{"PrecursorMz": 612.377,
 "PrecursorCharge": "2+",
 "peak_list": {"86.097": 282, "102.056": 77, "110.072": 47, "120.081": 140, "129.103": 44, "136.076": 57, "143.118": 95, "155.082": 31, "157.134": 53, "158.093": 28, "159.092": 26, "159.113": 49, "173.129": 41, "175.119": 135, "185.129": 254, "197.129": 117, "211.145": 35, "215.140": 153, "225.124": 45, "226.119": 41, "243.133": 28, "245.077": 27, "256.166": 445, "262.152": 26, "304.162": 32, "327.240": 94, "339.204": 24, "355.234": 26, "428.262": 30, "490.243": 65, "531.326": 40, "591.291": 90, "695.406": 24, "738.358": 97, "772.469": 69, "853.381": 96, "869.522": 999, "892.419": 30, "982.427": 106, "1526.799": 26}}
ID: LAAVPGALTAAIR (prob. 99%)
PTMs: none | Calculated monoisotopic mass: 1222.7398 Da | Explained intensity: 68% | Cleavages seen: 6 of 12 | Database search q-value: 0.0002 | Observed mass: 1222.739 Da | Stretches of unproven order: L1-A2, G6-L8, T9-I12
Annotated peaks: y9 = 869.522, b3 = 256.166, Imm-L/I = 86.097, b2 = 185.129, internal-LT = 215.140, y1 = 175.119, internal-VP = 197.129, a4 = 327.240, y8 = 772.469, a2 = 157.134, internal-PGA = 226.119, y5 = 531.326, internal-PG = 155.082, y1-NH3 = 158.093, b4 = 355.234, internal-AAVP = 339.204

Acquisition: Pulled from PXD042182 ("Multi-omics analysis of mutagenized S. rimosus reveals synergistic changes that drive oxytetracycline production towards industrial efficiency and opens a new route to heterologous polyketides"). Sample species: Streptomyces rimosus subsp. rimosus. The sample: material: cells. Protein cleavage by trypsin. The instrument was Q Exactive HF. Note that fragments of known charge are reported as if singly charged.